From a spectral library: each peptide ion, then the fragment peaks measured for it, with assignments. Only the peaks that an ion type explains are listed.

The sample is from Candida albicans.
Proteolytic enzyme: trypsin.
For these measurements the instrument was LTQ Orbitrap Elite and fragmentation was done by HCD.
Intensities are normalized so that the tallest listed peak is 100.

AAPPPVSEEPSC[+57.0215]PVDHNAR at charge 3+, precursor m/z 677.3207
102.056	15	immonium E
110.072	27	immonium H
115.088	17	a2
133.044	68	immonium C(cam)
143.082	13	b2
175.120	41	y1
212.141	29	a3
240.136	35	b3
249.134	7	y4^2
294.182	19	int. PPV
312.159	8	int. PVD
360.203	13	y3
391.237	17	int. PPPV
404.710	50	y7^2
484.729	11	y8^2
497.263	50	y4
510.259	7	int. PPVSE
576.768	24	y10^2
597.613	57	y16^3
607.314	12	int. PPPVSE
612.290	41	y5
629.964	28	y17^3
630.300	46	y17^3 iso1
639.302	30	int. PPVSEE
711.356	14	y6
749.329	16	y13^2
808.412	100	y7
847.388	31	y15^2
860.419	13	b9-18
895.915	47	y16^2
944.453	8	y17^2
968.449	14	y8
1055.481	9	y9
1152.529	33	y10
Estimated confidence: 99%

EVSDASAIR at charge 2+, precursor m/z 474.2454
102.056	13	a1
112.088	2	immonium R-17
131.082	3	int. AS-28
141.067	2	int. AS-18
157.134	3	int. AI-28
158.093	5	y1-17
159.078	7	int. AS
159.113	2	int. VS-28
175.072	10	int. SD-28
175.120	34	y1
185.056	2	int. SD-18
185.129	2	int. AI
187.073	4	int. DA
187.109	3	int. VS
201.124	100	a2
203.067	22	int. SD
211.109	22	b2-18
229.119	8	b2
256.094	3	int. SDA-18
271.178	8	y2-17
274.105	7	int. SDA
288.204	8	y2
298.141	8	b3-18
342.216	4	y3-17
359.242	15	y3
361.137	2	int. SDAS
413.168	7	b4-18
428.266	2	y4-18
429.250	2	y4-17
446.275	42	y4
499.301	4	y5-18
517.312	66	y5
614.326	3	y6-18
632.340	26	y6
701.361	7	y7-18
719.372	81	y7
818.444	2	y8
Estimated confidence: 99%

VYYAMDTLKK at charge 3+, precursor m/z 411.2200
104.054	4	immonium M
129.103	21	y1-18
130.087	5	y1-17
136.077	100	immonium Y
147.114	10	y1
235.145	14	a2
257.199	1	y2-18
263.141	2	b2
275.209	6	y2
312.158	1	int. DTL-18
318.114	1	int. AMD
330.114	2	int. MDT-18
330.169	2	int. DTL
348.124	3	int. MDT
388.296	2	y3
419.161	2	int. AMDT
489.344	3	y4
604.372	5	y5
735.412	7	y6
806.450	10	y7
969.508	1	y8
Estimated confidence: 99%

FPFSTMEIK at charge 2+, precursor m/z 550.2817
102.056	5	immonium E
104.054	4	immonium M
120.082	100	immonium F
129.103	24	y1-18
130.087	16	y1-17
147.114	28	y1
215.140	3	int. EI-28
217.135	45	a2
233.097	2	int. TM
242.188	2	y2-18
243.133	2	int. EI
245.130	20	b2
260.198	19	y2
261.092	5	int. ME
314.152	2	int. PFS-18
332.162	5	int. PFS
362.139	4	int. TME
371.233	4	y3-18
389.242	4	y3
392.199	2	b3
433.210	3	int. PFST
449.173	8	int. STME
467.742	3	y8-18^2
476.747	19	y8^2
520.285	3	y4
693.293	5	int. PFSTME
708.363	28	y6
837.423	2	y7-18
855.433	30	y7
952.486	6	y8
Estimated confidence: 99%

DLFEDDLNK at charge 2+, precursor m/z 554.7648
102.056	4	immonium E
120.082	73	immonium F
129.103	21	y1-18
130.087	8	y1-17
147.114	15	y1
201.125	100	a2
211.109	2	b2-18
228.136	4	int. LN
229.119	21	b2
244.131	4	y2-17
249.124	8	int. FE-28
261.158	16	y2
277.120	7	int. FE
342.095	3	int. EDD-18
343.163	7	int. DLN
344.144	3	int. DDL
360.107	4	int. EDD
374.242	5	y3
392.146	2	int. FED
489.271	5	y4
507.176	5	int. FEDD
604.297	10	y5
715.324	3	y6-18
733.339	12	y6
880.410	14	y7
Estimated confidence: 99%